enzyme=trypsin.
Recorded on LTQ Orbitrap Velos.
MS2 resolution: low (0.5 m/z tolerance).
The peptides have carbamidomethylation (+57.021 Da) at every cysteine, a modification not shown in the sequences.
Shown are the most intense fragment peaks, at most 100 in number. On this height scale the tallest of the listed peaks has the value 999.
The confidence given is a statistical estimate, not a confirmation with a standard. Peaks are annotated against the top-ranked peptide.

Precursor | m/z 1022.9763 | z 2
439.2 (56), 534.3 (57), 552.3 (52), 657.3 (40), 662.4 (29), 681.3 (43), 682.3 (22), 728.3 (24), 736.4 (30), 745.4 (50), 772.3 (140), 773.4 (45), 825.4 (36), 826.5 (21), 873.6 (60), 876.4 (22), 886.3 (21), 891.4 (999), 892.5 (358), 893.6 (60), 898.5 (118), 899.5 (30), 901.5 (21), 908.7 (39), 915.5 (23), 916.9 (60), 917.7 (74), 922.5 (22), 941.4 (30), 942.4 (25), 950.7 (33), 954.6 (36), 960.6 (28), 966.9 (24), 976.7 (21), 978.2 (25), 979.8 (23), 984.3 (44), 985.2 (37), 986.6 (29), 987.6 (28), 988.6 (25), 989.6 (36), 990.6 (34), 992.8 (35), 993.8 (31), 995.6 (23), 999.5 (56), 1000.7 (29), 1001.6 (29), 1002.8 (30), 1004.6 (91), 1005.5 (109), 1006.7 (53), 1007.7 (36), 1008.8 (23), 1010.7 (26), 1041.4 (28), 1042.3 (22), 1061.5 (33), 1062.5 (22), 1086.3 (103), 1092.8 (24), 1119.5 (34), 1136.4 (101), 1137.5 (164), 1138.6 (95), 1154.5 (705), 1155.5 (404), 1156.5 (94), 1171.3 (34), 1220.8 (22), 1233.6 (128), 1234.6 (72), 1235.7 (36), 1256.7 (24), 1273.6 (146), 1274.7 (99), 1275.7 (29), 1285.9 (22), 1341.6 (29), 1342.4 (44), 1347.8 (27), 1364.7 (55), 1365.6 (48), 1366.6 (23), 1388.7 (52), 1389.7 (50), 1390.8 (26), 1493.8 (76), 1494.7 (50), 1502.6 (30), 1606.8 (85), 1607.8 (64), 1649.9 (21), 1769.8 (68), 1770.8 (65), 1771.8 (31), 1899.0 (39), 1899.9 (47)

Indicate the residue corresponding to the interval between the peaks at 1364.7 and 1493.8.
The residue mass of glutamate (E) is 129.0, which matches the gap of 129.1.

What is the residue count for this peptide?
17 residues long.

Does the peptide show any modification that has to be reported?
No.

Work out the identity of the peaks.
y3 at 439.2; y4-18 at 534.3; y4 at 552.3; b5 at 657.3; y5 at 681.3; y5+i at 682.3; b6 at 772.3; b6+i at 773.4; y7 at 891.4; y7+i at 892.5; y8-18 at 986.6; y8 at 1004.6; b9 at 1041.4; b9+i at 1042.3; y9 at 1061.5; y9+i at 1062.5; b10-18 at 1136.4; b10-17 at 1137.5; b10-17+i at 1138.6; b10 at 1154.5; b10+i at 1155.5; b11-18 at 1233.6; y11-17 at 1256.7; y11 at 1273.6; y11+i at 1274.7; b12 at 1364.7; b12+i at 1365.6; y12 at 1388.7; y12+i at 1389.7; b13 at 1493.8; b13+i at 1494.7; y13 at 1502.6; b14 at 1606.8; b14+i at 1607.8; b15 at 1769.8; b15+i at 1770.8; b16 at 1899.0; b16+i at 1899.9

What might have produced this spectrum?
FTFFNDPDGLPLELYEQ, 0.99

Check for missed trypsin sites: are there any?
Missed cleavages: none.

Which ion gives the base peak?
It is y7 at m/z 891.4: the last 7 residues (PLELYEQ), charge 1+.